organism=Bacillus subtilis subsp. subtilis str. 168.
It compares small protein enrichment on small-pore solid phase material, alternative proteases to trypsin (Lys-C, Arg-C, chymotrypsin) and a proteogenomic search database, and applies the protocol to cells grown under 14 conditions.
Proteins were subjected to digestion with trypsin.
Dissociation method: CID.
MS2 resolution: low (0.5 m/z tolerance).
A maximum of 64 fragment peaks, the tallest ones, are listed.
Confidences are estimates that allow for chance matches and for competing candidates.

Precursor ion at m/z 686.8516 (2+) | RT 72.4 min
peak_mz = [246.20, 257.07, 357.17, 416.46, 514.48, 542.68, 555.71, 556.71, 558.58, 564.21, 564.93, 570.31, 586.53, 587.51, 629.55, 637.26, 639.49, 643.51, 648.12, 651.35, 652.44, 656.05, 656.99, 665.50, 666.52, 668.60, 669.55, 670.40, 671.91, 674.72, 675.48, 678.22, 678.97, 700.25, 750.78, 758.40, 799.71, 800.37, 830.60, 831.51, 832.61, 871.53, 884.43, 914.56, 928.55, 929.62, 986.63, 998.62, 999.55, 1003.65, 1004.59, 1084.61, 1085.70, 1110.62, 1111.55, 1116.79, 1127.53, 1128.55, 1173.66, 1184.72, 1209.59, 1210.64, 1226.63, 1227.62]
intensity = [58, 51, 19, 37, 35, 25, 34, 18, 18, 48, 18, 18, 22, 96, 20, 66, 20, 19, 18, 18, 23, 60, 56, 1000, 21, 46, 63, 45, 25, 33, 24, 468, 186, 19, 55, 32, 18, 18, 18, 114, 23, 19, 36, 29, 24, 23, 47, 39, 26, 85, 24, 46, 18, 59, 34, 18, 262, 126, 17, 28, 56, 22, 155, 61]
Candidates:
#1 (carb)-GVGLGDRWNEVK (prob. 90%)
Mods: carbamylation on the N-terminus
Calculated mass: 1371.6895 Da
Mass error: -0.6 ppm
Share of listed intensity explained: 43%
Cleavages seen: 8 of 11
From protein: Pyruvate carboxylase (pyc, Q9KWU4)
Position in protein: 848-859
Order not fixed by the main ion series: G1-V2, G5-D6, R7-W8
Annotation:
y_2 +VK 246.20
y_6 831.51
y_8 +GD 1003.65
y_10^2 +GL 587.51
b_3 +(carb)-GVG 257.07
b_8 884.43
b_9 +N 998.62
b_10 +E 1127.53
b_11 +V 1226.63
y_7-H2O 928.55
b_10-NH3 1110.62
b_11-NH3 1209.59
parent-H2O^2 678.22
y_6 iso1 832.61
b_9 iso1 999.55
y_8 iso1 1004.59
b_10-NH3 iso1 1111.55
b_10 iso1 1128.55
b_11-NH3 iso1 1210.64
b_11 iso1 1227.62